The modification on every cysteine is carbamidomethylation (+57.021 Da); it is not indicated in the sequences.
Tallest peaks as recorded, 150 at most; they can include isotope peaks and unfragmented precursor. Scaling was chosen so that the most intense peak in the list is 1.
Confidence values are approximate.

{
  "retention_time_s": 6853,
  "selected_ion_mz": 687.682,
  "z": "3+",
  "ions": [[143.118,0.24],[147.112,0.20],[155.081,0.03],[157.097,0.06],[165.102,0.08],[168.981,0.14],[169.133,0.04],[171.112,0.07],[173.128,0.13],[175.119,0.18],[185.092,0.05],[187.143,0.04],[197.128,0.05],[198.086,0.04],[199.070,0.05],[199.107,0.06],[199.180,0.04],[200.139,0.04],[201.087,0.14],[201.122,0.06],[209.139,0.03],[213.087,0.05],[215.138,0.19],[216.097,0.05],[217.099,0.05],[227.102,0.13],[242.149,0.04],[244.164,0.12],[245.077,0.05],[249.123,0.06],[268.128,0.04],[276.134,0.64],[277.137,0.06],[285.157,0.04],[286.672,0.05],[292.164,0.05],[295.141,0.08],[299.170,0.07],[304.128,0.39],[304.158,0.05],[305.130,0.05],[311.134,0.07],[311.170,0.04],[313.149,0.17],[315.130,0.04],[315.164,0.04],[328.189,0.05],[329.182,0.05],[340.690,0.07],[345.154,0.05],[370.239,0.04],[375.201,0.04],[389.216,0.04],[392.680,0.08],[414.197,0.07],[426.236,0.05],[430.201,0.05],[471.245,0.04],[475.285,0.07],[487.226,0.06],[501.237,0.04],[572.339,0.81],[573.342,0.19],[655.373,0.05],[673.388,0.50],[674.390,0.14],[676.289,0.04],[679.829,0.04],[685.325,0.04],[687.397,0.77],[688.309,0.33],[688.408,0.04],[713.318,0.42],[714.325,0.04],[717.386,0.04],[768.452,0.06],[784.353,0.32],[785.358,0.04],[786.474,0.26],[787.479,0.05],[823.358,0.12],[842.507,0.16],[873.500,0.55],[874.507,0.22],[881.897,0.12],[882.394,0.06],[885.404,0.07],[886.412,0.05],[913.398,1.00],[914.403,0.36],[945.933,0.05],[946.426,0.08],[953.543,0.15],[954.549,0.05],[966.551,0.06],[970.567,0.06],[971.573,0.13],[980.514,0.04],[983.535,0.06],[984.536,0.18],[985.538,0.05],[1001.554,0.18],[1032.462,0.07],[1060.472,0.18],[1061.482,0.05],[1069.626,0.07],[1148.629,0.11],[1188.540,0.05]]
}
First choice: SRGEGPEAEFQSLTPSQIK (prob. 99%)
Mods: none | Formula: C88H141N25O32 | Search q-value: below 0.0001 | Residues the ladder does not order: S1-E4, P6-E7, S16-I18
Matched peaks: 147.112 = y1 | 155.081 = internal GP | 157.097 = internal PS-CO | 171.112 = internal TP-CO | 173.128 = internal SL-CO | 185.092 = internal PS | 187.143 = internal LT-CO | 197.128 = internal LT-H2O | 198.086 = internal QS-H2O | 199.107 = internal TP | 201.087 = internal EA | 201.122 = internal SL | 215.138 = internal LT | 216.097 = internal QS | 227.102 = internal PE | 242.149 = internal QI | 276.134 = internal FQ | 277.137 = internal FQ 13C | 286.672 = y5²⁺ | 295.141 = internal PSQ-H2O | 311.170 = internal QSL-H2O | 313.149 = internal PSQ | 328.189 = y6-H2O²⁺ | 329.182 = internal QSL | 392.680 = b8²⁺ | 414.197 = internal TPSQ | 426.236 = internal PSQI | 430.201 = b4 | 475.285 = y4 | 487.226 = b5 | 572.339 = y5 | 573.342 = y5 13C | 655.373 = y6-H2O | 673.388 = y6 | 674.390 = y6 13C | 685.325 = a7 | 713.318 = b7 | 714.325 = b7 13C | 768.452 = y7-H2O | 784.353 = b8 | 785.358 = b8 13C | 786.474 = y7 | 787.479 = y7 13C | 873.500 = y8 | 874.507 = y8 13C | 885.404 = a9 | 886.412 = a9 13C | 913.398 = b9 | 914.403 = b9 13C | 983.535 = y9-H2O | 984.536 = y9-NH3 | 985.538 = y9-NH3 13C | 1001.554 = y9 | 1060.472 = b10 | 1061.482 = b10 13C | 1148.629 = y10 | 1188.540 = b11

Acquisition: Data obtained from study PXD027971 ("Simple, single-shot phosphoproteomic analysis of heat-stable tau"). Organisms in this study: Macaca mulatta and Rattus norvegicus. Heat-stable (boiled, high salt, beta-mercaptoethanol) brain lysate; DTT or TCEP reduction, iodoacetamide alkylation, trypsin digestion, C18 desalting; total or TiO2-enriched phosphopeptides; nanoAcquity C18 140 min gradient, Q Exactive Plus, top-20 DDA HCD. Conditions of this sample: material: dorsolateral prefrontal cortex; time: 15.5 years of age; age group: young; extract: heat-stable fraction, total lysate (unenriched). For digestion, trypsin was used.